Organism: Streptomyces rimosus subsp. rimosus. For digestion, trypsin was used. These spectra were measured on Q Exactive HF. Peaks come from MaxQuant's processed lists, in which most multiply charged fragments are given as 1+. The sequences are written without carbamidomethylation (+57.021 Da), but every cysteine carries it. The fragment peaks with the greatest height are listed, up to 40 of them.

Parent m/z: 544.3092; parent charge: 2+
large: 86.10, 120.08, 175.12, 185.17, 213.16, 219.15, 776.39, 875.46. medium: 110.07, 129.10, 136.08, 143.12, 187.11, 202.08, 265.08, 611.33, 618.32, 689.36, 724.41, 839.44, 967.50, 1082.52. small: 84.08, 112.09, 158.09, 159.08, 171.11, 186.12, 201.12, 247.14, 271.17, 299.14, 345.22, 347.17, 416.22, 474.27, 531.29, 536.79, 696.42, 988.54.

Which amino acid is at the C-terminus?
The residue is arginine (R).

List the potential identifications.
VLVSASALGDR [confident, 99%]

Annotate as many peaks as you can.
776.39 y8, 86.10 immonium L/I, 185.17 a2, 213.16 b2, 875.46 y9, 175.12 y1, 618.32 y6, 689.36 y7, 143.12 internal LG-CO, 187.11 internal VS, 347.17 y3, 159.08 internal SA, 531.29 y5, 158.09 y1-NH3, 171.11 internal LG, 112.09 immonium R-NH3, 988.54 y10

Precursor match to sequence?
Compared with the calculated m/z (544.3089), the error amounts to +0.5 ppm.

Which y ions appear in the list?
y1, y3, y5, y6, y7, y8, y9 and y10.